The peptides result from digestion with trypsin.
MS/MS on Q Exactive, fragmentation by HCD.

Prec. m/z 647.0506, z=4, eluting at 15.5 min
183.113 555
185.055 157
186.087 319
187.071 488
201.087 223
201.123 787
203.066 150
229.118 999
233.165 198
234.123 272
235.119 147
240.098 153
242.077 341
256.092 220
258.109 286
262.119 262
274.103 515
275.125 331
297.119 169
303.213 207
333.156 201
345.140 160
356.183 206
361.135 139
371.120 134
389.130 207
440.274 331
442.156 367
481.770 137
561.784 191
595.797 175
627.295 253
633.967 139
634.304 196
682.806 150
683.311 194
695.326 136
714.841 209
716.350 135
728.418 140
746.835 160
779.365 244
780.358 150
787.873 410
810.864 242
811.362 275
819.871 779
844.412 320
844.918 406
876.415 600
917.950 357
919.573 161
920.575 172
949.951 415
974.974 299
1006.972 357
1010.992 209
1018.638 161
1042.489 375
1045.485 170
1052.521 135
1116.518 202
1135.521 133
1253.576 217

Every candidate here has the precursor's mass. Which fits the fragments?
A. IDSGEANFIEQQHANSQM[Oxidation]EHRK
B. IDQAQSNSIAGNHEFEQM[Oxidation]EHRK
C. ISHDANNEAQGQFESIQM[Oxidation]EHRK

Option A.

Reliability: very high
Annotation: int DS-H2O 185.055 | int AN 186.087 | int GE 187.071 | int EA 201.087 | a2 201.123 | int DS 203.066 | b2 229.118 | int NF-CO 234.123 | int EQ-H2O 240.098 | int SGE-H2O 256.092 | int EQ 258.109 | int NF 262.119 | int SGE 274.103 | y2 303.213 | int ANF 333.156 | int SGEA 345.140 | int DSGE 389.130 | y3 440.274 | y10 2+ 627.295 | y11-NH3 2+ 682.806 | y11-NH3 2+ 13C 683.311 | y17 3+ 695.326 | y5 716.350 | y12-NH3 2+ 746.835 | y13-CH4SO 2+ 787.873 | y13-H2O 2+ 810.864 | y13-NH3 2+ 811.362 | y13 2+ 819.871 | y6 844.412 | y14 2+ 876.415 | y15-CH4SO 2+ 917.950 | y15 2+ 949.951 | y16-CH4SO 2+ 974.974 | y16 2+ 1006.972 | y17 2+ 1042.489 | y8 1045.485 | y9-CH4SO 1052.521 | y9 1116.518 | y19 2+ 1135.521 | y10 1253.576